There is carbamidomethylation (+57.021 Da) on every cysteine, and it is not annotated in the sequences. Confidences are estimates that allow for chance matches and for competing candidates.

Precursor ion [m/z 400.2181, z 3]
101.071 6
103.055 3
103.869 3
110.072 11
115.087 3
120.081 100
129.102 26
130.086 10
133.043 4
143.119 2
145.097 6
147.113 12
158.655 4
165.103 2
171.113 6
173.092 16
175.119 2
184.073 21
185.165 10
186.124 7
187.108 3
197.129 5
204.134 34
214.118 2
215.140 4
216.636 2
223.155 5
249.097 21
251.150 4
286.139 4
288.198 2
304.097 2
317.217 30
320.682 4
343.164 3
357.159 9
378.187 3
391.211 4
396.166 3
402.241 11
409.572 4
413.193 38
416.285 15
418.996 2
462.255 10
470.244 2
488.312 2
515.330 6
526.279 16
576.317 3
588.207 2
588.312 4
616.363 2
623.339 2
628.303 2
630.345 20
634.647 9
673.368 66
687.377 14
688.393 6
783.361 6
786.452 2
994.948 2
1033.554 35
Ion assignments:
147.113 y1 +K
204.134 y2 +G
317.217 y3 +L
416.285 y4 +V
576.317 y5 +C
673.368 y6 +P
786.452 y7 +L
462.255 y8^2 +H
413.193 b3 +FQH
526.279 b4 +L
783.361 b6 +PC
129.102 y1-H2O
130.086 y1-NH3
186.124 y2-H2O
187.108 y2-NH3
396.166 b3-NH3
143.119 LG-CO internal
171.113 LG internal
223.155 HL-CO internal
251.150 HL internal
357.159 PCV internal
470.244 LPCV internal
101.071 imm(Q)
110.072 imm(H)
120.081 imm(F)
133.043 imm(C(cam))
Likeliest peptide: FQHLPCVLGK
Estimated probability: 99%
Chemical formula: C55H87N15O13S
Error: -0.3 ppm
Intensity explained: 63%
Cleavages seen: 8 of 9
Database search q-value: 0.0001
Protein: E3 ubiquitin-protein ligase TRIM4 (TRIM4, Q9C037)
Location: 363-372
Organism: Homo sapiens
Stretches of unproven order: F1-Q2

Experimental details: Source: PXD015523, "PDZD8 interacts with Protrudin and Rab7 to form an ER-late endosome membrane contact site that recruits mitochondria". Organism of origin: Homo sapiens. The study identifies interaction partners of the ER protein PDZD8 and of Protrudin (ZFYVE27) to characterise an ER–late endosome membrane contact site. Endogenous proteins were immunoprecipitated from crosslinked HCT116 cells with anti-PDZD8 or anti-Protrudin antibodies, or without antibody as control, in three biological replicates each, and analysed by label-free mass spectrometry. The sample: strain: HCT116; material: cells; treatment: DSP crosslinking; extract: immunoprecipitation, on-bead tryptic digest. Proteolysis was carried out with trypsin. Recorded on Q Exactive Plus. Multiply charged fragments may be listed at their singly charged m/z, since the data were charge-deconvoluted.